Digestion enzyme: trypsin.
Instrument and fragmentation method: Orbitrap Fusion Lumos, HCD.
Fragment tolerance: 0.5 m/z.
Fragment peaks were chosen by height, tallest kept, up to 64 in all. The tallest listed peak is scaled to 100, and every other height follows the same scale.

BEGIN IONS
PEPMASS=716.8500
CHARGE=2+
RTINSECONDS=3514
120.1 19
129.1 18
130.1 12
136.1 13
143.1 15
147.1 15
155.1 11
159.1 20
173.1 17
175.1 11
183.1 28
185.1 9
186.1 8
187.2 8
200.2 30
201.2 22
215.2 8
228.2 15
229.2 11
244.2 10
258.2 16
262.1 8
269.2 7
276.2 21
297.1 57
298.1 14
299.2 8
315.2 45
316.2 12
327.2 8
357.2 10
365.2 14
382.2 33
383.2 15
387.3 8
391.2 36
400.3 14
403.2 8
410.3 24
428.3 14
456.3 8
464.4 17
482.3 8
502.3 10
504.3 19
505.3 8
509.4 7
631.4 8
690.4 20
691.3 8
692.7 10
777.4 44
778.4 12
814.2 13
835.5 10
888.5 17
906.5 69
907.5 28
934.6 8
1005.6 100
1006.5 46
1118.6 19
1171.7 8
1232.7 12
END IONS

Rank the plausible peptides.
EANIVESWIDEK
Probability correct: 99%
Lower-ranked matches: none found

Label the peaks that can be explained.
147.1 = y1 +K, 276.2 = y2 +E, 391.2 = y3 +D, 504.3 = y4 +I, 690.4 = y5 +W, 777.4 = y6 +S, 906.5 = y7 +E, 1005.6 = y8 +V, 1118.6 = y9 +I, 1232.7 = y10 +N, 201.2 = b2 +EA, 315.2 = b3 +N, 428.3 = b4 +I, 129.1 = y1-18, 258.2 = y2-18, 183.1 = b2-18, 297.1 = b3-18, 410.3 = b4-18, 509.4 = b5-18, 173.1 = a2, 400.3 = a4, 159.1 = imm. W, 505.3 = y4 isotope, 691.3 = y5 isotope, 778.4 = y6 isotope, 907.5 = y7 isotope, 1006.5 = y8 isotope

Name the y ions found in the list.
y1, y2, y3, y4, y5, y6, y7, y8, y9 and y10.